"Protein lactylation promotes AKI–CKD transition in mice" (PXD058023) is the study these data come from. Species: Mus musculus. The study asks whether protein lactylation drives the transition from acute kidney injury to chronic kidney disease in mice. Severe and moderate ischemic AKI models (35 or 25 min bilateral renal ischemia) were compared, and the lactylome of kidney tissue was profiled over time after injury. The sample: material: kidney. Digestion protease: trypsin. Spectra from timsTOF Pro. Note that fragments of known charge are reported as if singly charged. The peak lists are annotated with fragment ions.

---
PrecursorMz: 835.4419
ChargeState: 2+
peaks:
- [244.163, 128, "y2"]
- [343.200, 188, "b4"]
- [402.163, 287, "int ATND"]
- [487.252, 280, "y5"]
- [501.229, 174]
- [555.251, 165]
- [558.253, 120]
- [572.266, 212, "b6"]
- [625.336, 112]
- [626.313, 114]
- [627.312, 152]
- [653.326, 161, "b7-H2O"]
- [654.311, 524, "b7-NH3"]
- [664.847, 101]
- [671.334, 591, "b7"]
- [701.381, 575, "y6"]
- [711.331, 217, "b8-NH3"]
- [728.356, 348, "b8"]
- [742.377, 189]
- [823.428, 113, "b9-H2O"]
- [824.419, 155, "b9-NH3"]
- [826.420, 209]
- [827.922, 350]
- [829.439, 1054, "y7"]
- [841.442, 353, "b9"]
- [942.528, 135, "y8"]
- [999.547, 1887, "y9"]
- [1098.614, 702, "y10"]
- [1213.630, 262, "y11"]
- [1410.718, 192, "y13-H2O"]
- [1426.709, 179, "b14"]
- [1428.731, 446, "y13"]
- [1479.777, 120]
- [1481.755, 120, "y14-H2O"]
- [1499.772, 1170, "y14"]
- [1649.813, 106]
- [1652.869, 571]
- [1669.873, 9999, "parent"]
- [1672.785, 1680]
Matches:
  GIATNDVGIQK[+86.0368]DGAPK (very likely, 90%)
Modified residues: hydroxyisobutyrylation on K11; Elemental formula: C71H120N20O26; Calculated monoisotopic mass: 1668.8683 Da; Explained intensity: 83%; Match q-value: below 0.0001; Measured neutral mass: 1668.869 Da